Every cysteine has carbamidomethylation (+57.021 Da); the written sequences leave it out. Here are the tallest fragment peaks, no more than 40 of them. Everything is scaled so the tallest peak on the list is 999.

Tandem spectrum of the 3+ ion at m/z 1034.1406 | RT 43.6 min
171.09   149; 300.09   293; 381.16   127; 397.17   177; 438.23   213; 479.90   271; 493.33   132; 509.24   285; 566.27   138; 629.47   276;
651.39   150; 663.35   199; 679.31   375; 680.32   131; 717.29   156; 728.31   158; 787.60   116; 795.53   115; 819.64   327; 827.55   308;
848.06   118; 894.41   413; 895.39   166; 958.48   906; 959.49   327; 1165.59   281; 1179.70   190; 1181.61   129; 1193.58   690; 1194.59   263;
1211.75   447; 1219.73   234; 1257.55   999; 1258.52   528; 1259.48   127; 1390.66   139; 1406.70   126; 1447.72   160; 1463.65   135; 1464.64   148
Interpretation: GLP[Oxidation]GPP[Oxidation]GAPGP[Oxidation]QGFQGPPGEP[Oxidation]GEP[Oxidation]GASGP[Oxidation]MGPR
ID confidence: unlikely
Runners-up: GLP[Oxidation]GPPGAP[Oxidation]GP[Oxidation]QGFQGPPGEP[Oxidation]GEP[Oxidation]GASGP[Oxidation]MGPR [unlikely]
The doubt is over which residue is modified.
Observed mass: 3099.400 Da
What each peak is (best match):
1257.55  y13
958.48  y10
1258.52  y13 isotope
1211.75  y25 2+
679.31  b8
959.49  y10 isotope
819.64  y17 2+
629.47  y13 2+
479.90  y10 2+
438.23  b5
717.29  y7
171.09  b2
566.27  b13 2+
1463.65  b16 or b32 2+
680.32  b8 isotope
1406.70  b15
848.06  y18 2+

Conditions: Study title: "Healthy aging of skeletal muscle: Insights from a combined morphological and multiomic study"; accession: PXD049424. The sample analysed here came from Homo sapiens. The sample: material: skeletal muscle biopsy; clinical group: healthy (no neuromuscular disorder); extract: whole tissue protein lysate, tryptic digest. Digestion of the proteins employed trypsin. The instrument was Orbitrap Fusion Lumos, and the fragmentation method was HCD. Fragment m/z values are accurate only to about 0.5.